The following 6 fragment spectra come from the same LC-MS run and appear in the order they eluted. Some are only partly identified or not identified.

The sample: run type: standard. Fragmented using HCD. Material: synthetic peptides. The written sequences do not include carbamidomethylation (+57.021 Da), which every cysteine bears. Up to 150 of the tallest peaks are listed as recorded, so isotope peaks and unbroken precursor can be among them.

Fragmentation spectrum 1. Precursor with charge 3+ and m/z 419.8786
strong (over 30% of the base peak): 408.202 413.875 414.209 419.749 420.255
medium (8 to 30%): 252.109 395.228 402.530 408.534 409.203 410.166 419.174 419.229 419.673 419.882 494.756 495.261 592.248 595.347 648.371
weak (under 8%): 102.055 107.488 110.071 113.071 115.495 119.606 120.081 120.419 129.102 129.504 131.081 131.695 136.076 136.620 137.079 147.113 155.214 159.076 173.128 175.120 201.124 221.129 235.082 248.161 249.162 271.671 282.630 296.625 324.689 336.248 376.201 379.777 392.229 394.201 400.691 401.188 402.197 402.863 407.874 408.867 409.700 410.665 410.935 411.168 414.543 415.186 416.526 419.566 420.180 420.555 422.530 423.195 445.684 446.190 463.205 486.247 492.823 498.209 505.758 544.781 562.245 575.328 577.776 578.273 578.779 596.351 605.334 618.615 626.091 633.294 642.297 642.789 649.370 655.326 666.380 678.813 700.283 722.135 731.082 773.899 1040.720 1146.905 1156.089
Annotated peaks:
- 147.113: y1 +K
- 248.161: y2 +T
- 395.228: y3 +F
- 595.347: y5 +SI
- 666.380: y6 +A
- 252.109: b2 +NH
- 463.205: b4 +PN
- 592.248: b5 +E
- 296.625: b5^2
- 129.102: y1-H2O
- 648.371: y6-H2O
- 324.689: y6-H2O^2
- 494.756: y9-H2O^2
- 235.082: b2-NH3
- 423.195: b8-H2O^2
- 413.875: precursor-H2O^3
- 419.882: precursor^3
- 131.081: AS-CO internal
- 159.076: AS internal
- 173.128: SI-CO internal
- 201.124: SI internal
- 419.229: ASIF internal
- 102.055: imm E
- 110.071: imm H
- 120.081: imm F
- 414.209: precursor-H2O^3+i
- 414.543: precursor-H2O^3+2i
- 495.261: y9-H2O^2+i
- 596.351: y5+i
- 649.370: y6-H2O+i
Plausible peptides:
* NHPNEASIFTK | 0.99

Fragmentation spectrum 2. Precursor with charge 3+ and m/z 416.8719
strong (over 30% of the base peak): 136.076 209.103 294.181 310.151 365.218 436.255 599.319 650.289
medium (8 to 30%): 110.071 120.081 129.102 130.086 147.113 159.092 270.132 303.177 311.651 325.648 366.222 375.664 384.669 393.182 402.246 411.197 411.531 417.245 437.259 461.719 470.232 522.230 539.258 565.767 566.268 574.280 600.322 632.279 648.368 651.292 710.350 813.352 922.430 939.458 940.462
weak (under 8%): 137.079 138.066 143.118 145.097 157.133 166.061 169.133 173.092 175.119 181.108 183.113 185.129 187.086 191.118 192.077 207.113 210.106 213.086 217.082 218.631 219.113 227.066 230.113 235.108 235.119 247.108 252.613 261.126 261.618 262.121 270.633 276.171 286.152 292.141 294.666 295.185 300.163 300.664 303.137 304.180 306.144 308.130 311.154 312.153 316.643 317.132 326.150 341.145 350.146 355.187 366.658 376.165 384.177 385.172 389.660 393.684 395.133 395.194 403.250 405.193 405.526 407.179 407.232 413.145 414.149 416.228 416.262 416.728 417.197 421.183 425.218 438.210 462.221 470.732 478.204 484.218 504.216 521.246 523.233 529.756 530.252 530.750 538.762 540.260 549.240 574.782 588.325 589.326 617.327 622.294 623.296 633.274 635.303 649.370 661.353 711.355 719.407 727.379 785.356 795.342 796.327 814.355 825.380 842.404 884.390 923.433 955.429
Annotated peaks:
- 147.113: y1 +K
- 294.181: y2 +F
- 365.218: y3 +A
- 183.113: y3^2
- 436.255: y4 +A
- 218.631: y4^2
- 599.319: y5 +Y
- 300.163: y5^2
- 727.379: y6 +Q
- 842.404: y7 +D
- 939.458: y8 +P
- 470.232: y8^2
- 538.762: y9^2 +H
- 574.280: y10^2 +A
- 173.092: b2 +TA
- 310.151: b3 +H
- 522.230: b5 +PD
- 261.618: b5^2
- 650.289: b6 +Q
- 325.648: b6^2
- 813.352: b7 +Y
- 407.179: b7^2
- 884.390: b8 +A
- 955.429: b9 +A
- 129.102: y1-H2O
- 130.086: y1-NH3
- 276.171: y2-H2O
- 710.350: y6-NH3
- 825.380: y7-NH3
- 922.430: y8-NH3
- 461.719: y8-NH3^2
- 529.756: y9-H2O^2
- 530.252: y9-NH3^2
- 565.767: y10-NH3^2
- 292.141: b3-H2O
- 504.216: b5-H2O
- 252.613: b5-H2O^2
- 632.279: b6-H2O
- 316.643: b6-H2O^2
- 317.132: b6-NH3^2
- 795.342: b7-H2O
- 796.327: b7-NH3
- 145.097: a2
- 622.294: a6
- 785.356: a7
- 411.197: precursor-NH3^3
- 181.108: AH-CO internal
- 191.118: AF-CO internal
- 207.113: YA-CO internal
- 209.103: AH internal
- 213.086: PD internal
- 219.113: AF internal
- 235.108: YA internal
- 235.119: HP internal
- 306.144: YAA internal
- 341.145: PDQ internal
- 350.146: HPD internal
- 421.183: AHPD internal
- 478.204: HPDQ internal
- 110.071: imm H
- 120.081: imm F
- 136.076: imm Y
- 137.079: imm Y+i
- 210.106: AH internal+i
- 262.121: b5^2+i
- 295.185: y2+i
- 300.664: y5^2+i
- 311.154: b3+i
- 326.150: b6^2+i
- 366.222: y3+i
- 411.531: precursor-NH3^3+i
- 437.259: y4+i
- 462.221: y8-NH3^2+i
- 470.732: y8^2+i
- 523.233: b5+i
- 530.750: y9-NH3^2+i
- 566.268: y10-NH3^2+i
- 574.782: y10^2+i
- 600.322: y5+i
- 623.296: a6+i
- 651.292: b6+i
- 711.355: y6-NH3+i
- 814.355: b7+i
- 923.433: y8-NH3+i
- 940.462: y8+i
Plausible peptides:
* TAHPDQYAAFK | 0.99

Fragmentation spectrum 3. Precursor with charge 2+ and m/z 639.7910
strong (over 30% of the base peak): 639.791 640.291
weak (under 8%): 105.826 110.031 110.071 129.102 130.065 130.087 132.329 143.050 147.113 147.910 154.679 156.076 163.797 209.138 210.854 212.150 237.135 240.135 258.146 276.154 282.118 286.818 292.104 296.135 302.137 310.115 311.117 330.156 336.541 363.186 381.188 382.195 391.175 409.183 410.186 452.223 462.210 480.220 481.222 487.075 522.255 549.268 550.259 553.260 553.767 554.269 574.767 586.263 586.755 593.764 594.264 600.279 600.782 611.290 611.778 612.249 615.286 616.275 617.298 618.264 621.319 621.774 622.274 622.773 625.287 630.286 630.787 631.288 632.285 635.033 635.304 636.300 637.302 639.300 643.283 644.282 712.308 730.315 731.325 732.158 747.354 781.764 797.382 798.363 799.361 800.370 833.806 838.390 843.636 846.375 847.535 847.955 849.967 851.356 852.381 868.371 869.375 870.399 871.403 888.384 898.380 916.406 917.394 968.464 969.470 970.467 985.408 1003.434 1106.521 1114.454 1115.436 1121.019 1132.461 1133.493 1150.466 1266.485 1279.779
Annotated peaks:
- 147.113: y1 +K
- 276.154: y2 +E
- 363.186: y3 +S
- 549.268: y4 +W
- 636.300: y5 +S
- 799.361: y6 +Y
- 870.399: y7 +A
- 969.470: y8 +V
- 1106.521: y9 +H
- 553.767: y9^2
- 310.115: b3 +GDH
- 409.183: b4 +V
- 480.220: b5 +A
- 643.283: b6 +Y
- 730.315: b7 +S
- 1003.434: b9 +WS
- 1132.461: b10 +E
- 129.102: y1-H2O
- 130.087: y1-NH3
- 258.146: y2-H2O
- 852.381: y7-H2O
- 292.104: b3-H2O
- 391.175: b4-H2O
- 462.210: b5-H2O
- 712.308: b7-H2O
- 898.380: b8-H2O
- 985.408: b9-H2O
- 1114.454: b10-H2O
- 282.118: a3
- 381.188: a4
- 452.223: a5
- 615.286: a6
- 630.787: precursor-H2O^2
- 639.791: precursor^2
- 209.138: HV-CO internal
- 237.135: HV internal
- 110.071: imm H
- 311.117: b3+i
- 382.195: a4+i
- 410.186: b4+i
- 481.222: b5+i
- 554.269: y9^2+i
- 631.288: precursor-H2O^2+i
- 637.302: y5+i
- 640.291: precursor^2+i
- 644.282: b6+i
- 731.325: b7+i
- 800.370: y6+i
- 871.403: y7+i
- 970.467: y8+i
Plausible peptides:
* GDHVAYSWSEK | 0.99

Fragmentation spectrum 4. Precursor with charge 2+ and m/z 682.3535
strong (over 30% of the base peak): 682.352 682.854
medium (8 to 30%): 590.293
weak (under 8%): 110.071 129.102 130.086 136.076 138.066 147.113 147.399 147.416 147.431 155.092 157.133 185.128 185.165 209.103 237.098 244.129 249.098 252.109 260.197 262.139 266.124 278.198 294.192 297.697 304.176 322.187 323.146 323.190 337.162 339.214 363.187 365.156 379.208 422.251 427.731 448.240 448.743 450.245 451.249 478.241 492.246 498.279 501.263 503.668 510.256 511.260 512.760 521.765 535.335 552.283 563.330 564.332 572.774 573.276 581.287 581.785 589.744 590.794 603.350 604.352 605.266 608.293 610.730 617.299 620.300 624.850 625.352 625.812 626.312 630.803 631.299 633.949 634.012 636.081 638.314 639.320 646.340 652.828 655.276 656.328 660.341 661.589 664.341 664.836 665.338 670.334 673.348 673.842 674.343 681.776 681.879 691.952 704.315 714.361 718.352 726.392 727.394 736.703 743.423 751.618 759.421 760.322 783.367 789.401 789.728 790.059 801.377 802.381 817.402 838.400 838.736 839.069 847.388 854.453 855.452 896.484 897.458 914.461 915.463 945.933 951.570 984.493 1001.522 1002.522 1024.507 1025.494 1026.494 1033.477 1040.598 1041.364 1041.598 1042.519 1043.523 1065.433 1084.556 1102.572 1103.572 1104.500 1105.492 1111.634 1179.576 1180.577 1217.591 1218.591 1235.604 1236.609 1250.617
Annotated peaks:
- 147.113: y1 +K
- 262.139: y2 +D
- 363.187: y3 +T
- 510.256: y4 +F
- 638.314: y5 +Q
- 801.377: y6 +Y
- 914.461: y7 +I
- 1042.519: y8 +Q
- 521.765: y8^2
- 1179.576: y9 +H
- 590.293: y9^2
- 1250.617: y10 +A
- 625.812: y10^2
- 185.128: b2 +LA
- 322.187: b3 +H
- 450.245: b4 +Q
- 563.330: b5 +I
- 726.392: b6 +Y
- 854.453: b7 +Q
- 427.731: b7^2
- 1001.522: b8 +F
- 501.263: b8^2
- 1102.572: b9 +T
- 1217.591: b10 +D
- 129.102: y1-H2O
- 130.086: y1-NH3
- 244.129: y2-H2O
- 492.246: y4-H2O
- 620.300: y5-H2O
- 783.367: y6-H2O
- 1024.507: y8-H2O
- 1025.494: y8-NH3
- 512.760: y8-H2O^2
- 581.287: y9-H2O^2
- 581.785: y9-NH3^2
- 617.299: y10-NH3^2
- 304.176: b3-H2O
- 984.493: b8-NH3
- 1084.556: b9-H2O
- 157.133: a2
- 294.192: a3
- 422.251: a4
- 535.335: a5
- 673.348: precursor-H2O^2
- 673.842: precursor-NH3^2
- 682.352: precursor^2
- 209.103: AH internal
- 266.124: HQ internal
- 337.162: AHQ internal
- 379.208: HQI internal
- 552.283: IYQF internal
- 110.071: imm H
- 136.076: imm Y
- 323.190: b3+i
- 451.249: b4+i
- 511.260: y4+i
- 564.332: b5+i
- 590.794: y9^2+i
- 626.312: y10^2+i
- 639.320: y5+i
- 674.343: precursor-NH3^2+i
- 682.854: precursor^2+i
- 727.394: b6+i
- 802.381: y6+i
- 855.452: b7+i
- 915.463: y7+i
- 1002.522: b8+i
- 1026.494: y8-NH3+i
- 1043.523: y8+i
- 1103.572: b9+i
- 1180.577: y9+i
- 1218.591: b10+i
Plausible peptides:
* LAHQIYQFTDK | 0.99

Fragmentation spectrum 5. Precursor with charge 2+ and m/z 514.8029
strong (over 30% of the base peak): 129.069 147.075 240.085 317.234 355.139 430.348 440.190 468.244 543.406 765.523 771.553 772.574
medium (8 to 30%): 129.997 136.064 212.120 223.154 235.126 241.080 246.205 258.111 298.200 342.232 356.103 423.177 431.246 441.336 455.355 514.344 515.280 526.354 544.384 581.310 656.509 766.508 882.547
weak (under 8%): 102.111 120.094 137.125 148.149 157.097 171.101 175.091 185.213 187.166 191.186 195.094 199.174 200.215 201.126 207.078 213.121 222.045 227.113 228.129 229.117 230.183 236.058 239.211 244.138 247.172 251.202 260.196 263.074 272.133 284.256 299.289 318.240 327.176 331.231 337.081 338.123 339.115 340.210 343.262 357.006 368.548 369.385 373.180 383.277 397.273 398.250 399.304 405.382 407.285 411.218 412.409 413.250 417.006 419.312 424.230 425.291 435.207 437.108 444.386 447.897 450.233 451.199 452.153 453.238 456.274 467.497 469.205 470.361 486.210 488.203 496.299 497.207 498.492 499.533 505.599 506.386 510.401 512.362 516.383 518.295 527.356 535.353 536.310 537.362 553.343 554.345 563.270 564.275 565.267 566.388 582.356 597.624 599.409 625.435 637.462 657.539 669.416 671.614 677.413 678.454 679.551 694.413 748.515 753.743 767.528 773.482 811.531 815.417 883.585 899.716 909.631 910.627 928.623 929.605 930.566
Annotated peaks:
- 258.111: b2 +EQ
- 486.210: b4 +DL
- 526.354: y5-NH3
- 882.547: y8-NH3
- 241.080: b2-NH3
- 356.103: b3-NH3
- 527.356: y5-NH3+i
Plausible peptides:
* EQDLILAVK | 0.70

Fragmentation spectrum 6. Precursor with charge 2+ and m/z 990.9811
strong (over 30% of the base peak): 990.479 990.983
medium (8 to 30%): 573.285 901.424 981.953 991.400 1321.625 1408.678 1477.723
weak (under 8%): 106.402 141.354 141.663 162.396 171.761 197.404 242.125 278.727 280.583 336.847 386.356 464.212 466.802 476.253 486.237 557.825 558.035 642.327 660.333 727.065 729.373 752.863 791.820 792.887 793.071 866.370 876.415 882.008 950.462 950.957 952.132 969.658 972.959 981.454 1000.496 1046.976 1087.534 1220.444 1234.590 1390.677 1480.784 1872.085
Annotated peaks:
- 573.285: y5
- 729.373: y7 +GV
- 901.424: y9 +GD
- 1000.496: y10 +V
- 1087.534: y11 +S
- 1234.590: y12 +F
- 1321.625: y13 +S
- 1477.723: y15 +GV
- 660.333: b7
- 981.454: b10 +SFS
- 1408.678: b15
- 486.237: b5-H2O
- 642.327: b7-H2O
- 876.415: b9-H2O
- 1390.677: b15-H2O
- 990.983: precursor^2
Plausible peptides:
* MATSIGVSFSVGDGVPEAEK | 0.90